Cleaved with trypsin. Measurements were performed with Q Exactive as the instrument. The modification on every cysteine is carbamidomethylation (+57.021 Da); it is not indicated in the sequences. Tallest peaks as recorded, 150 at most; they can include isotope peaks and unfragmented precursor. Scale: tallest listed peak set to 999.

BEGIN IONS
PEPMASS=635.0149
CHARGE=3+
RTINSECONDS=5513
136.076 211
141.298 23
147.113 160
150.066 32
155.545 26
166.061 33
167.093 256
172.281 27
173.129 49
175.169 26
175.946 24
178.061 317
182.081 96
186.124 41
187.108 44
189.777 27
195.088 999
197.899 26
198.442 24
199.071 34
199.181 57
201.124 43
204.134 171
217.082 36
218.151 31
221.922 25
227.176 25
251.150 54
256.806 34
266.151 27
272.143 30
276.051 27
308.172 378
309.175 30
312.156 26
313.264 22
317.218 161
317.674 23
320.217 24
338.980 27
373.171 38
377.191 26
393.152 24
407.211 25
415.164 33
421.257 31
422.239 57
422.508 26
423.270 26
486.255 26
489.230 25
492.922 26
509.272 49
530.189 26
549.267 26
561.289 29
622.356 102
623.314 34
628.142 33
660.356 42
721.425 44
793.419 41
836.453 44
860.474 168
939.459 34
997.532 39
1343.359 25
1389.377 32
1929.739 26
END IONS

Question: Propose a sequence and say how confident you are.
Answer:
#1 GHLLGSLDLHSLVEDLGK	confident, 99%

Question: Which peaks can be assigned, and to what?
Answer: b2 (195.088), b3 (308.172), a2 (167.093), y2 (204.134), y8 (860.474), y3 (317.218), y1 (147.113), internal LL-CO (199.181), internal HL (251.150), internal SL-CO (173.129), y2-NH3 (187.108), internal SL (201.124), y6 (660.356), y2-H2O (186.124), b8 (793.419), y9 (997.532), internal GSLD (373.171), b4 (421.257), y5-H2O^2 (272.143), b3 13C (309.175), y5 (561.289), internal LL (227.176)

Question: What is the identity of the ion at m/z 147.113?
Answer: The signal at m/z 147.113 is annotated y1: the last residue (K), charge 1+.

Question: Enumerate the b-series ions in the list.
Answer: b2, b3, b4 and b8.